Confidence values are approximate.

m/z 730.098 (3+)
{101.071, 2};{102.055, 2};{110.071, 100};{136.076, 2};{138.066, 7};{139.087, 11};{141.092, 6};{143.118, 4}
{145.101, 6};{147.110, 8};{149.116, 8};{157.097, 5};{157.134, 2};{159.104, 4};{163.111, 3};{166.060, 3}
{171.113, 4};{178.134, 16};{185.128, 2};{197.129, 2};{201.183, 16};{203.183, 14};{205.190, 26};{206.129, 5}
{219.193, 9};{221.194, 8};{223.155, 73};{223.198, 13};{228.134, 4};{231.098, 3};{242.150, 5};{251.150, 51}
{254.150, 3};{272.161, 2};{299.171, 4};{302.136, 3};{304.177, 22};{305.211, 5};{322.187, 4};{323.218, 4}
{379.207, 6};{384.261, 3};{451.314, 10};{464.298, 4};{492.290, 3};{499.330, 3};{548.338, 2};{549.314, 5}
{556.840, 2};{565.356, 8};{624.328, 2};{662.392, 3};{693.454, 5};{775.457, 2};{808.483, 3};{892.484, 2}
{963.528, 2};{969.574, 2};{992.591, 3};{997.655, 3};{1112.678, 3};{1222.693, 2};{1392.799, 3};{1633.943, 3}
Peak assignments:
451.314,y1 +K(itraq8)
565.356,y2 +N
997.655,y3 +K(itraq8)
499.330,y3²⁺
1112.678,y4 +D
556.840,y4²⁺
969.574,y13²⁺
251.150,b2 +HL
322.187,b3 +A
379.207,b4 +G
492.290,b5 +L
549.314,b6 +G
662.392,b7 +L
892.484,b9 +TE
963.528,b10 +A
548.338,y2-NH3
304.177,b3-H2O
223.155,a2
464.298,a5
143.118,internal-GL-CO
157.134,internal-LA-CO
171.113,internal-GL
185.128,internal-LA
228.134,internal-GLG
231.098,internal-TE
242.150,internal-LAG
254.150,internal-GLT-H2O
272.161,internal-GLT
299.171,internal-AGLG
302.136,internal-TEA
775.457,internal-IDK(itraq8)N
102.055,imm. E
110.071,imm. H
305.211,tag ion
Plausible peptides:
- HLAGLGLTEAIDK(itraq8)NK(itraq8) (prob. 99%)
Monoisotopic mass: 2187.2837 Da | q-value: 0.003 | Neutral mass: 2187.272 Da

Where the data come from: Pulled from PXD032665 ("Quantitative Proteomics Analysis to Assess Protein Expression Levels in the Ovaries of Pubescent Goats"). The sample analysed here came from Capra hircus. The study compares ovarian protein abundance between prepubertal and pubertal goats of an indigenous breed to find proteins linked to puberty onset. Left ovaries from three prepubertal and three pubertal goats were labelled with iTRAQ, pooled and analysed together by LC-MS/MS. Sample conditions: strain: Anhui white goat; material: ovary; itraq mix: prepubertal and pubertal ovaries. Cleavage enzyme: trypsin. What were the spectra measured on? Q Exactive HF.